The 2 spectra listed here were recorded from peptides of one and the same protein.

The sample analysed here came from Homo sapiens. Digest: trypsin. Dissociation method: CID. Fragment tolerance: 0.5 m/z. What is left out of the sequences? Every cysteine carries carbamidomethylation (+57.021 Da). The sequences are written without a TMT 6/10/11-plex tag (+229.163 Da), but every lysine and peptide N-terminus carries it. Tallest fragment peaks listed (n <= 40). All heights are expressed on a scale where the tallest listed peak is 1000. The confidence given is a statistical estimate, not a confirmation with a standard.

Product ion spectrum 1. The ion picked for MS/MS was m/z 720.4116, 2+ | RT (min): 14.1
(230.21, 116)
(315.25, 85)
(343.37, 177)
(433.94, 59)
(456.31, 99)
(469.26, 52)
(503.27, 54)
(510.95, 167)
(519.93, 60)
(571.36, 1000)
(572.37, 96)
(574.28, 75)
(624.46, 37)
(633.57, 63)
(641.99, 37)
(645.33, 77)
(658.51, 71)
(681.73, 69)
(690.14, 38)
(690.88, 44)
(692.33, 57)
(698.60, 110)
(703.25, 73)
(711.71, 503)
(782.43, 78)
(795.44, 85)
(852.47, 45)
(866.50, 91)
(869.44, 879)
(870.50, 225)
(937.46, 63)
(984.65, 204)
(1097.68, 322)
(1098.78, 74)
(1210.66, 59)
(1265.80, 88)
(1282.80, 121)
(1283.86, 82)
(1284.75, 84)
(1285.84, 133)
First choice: ILDSHAATLNR - very high, 99%
Matched peaks:
503.27	y4
574.28	y5 +A
645.33	y6 +A
782.43	y7 +H
869.44	y8 +S
984.65	y9 +D
1097.68	y10 +L
343.37	b1 +I
456.31	b2 +L
571.36	b3 +D
658.51	b4 +S
795.44	b5 +H
866.50	b6 +A
433.94	b6++
937.46	b7 +A
469.26	b7++
519.93	b8++ +T
1265.80	b10 +LN
852.47	y8-NH3
510.95	b8-H2O++
315.25	a1
711.71	p-H2O++
572.37	b3 isotope
870.50	y8 isotope
1098.78	y10 isotope

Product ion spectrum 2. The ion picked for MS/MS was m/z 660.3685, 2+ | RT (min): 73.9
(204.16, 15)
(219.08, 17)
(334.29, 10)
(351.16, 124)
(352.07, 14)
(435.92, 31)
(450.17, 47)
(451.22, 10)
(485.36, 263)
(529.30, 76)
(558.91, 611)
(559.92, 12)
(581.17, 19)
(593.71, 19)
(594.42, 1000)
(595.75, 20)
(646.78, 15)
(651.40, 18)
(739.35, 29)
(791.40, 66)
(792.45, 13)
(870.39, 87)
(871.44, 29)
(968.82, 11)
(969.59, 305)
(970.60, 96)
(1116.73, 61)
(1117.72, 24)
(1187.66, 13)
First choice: EGLPLMVFAN - very high, 99%
Matched peaks:
204.16	y2 +AN
351.16	y3 +F
450.17	y4 +V
791.40	y7 +PLM
529.30	b3 +EGL
739.35	b5 +PL
870.39	b6 +M
969.59	b7 +V
1116.73	b8 +F
1187.66	b9 +A
352.07	y3 isotope
451.22	y4 isotope
792.45	y7 isotope
871.44	b6 isotope
970.60	b7 isotope
1117.72	b8 isotope

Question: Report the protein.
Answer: Acetyl-CoA carboxylase 1 (ACACA, Q13085).